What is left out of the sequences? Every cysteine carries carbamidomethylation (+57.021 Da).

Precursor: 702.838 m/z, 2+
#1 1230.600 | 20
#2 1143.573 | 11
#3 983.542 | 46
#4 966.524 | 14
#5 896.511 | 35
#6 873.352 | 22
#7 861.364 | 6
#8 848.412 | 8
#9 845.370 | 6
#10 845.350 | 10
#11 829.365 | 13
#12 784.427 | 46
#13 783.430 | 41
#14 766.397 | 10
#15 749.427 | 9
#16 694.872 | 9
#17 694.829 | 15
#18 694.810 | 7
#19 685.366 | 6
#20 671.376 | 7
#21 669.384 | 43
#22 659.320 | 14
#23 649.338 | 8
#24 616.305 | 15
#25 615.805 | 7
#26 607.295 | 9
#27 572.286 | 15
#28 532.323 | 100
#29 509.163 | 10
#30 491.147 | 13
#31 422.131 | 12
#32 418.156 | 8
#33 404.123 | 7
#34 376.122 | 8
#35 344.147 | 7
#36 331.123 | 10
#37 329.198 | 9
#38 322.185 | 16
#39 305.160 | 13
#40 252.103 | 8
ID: SSSCSINHPIFR
P(correct): 0.99
Molecular formula: C59H93N19O19S; Calculated mass: 1403.6616 Da; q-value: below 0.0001; Protein: Integrin alpha-D (Itgad, Q3V0T4); Residues: 864-875; Taxon: Mus musculus; Order not shown by the fragments: P9-I10, F11-R12
Peak assignments:
y2-NH3	305.160
y2	322.185
b4-H2O	404.123
b4	422.131
b5-H2O	491.147
b5	509.163
y4	532.323
y9(2+)	572.286
y10-NH3(2+)	607.295
y10(2+)	615.805
y11(2+)	659.320
y5	669.384
y6-NH3	766.397
y6	783.430
a8	845.350
b8	873.352
y7	896.511
y8-NH3	966.524
y8	983.542
y9	1143.573
y10	1230.600

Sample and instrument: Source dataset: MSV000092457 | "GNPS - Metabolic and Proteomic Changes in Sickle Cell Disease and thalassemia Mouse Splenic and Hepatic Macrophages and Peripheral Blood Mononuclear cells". Material from Mus musculus was analysed. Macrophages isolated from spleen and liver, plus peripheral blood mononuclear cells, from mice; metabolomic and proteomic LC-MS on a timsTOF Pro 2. Conditions of this sample: material: spleen macrophages; health: beta-thalassemia; genotype: Hbbth3/+ (heterozygous beta1/beta2 globin deletion). Proteins were cut into peptides with trypsin. Instrument used: timsTOF Pro 2.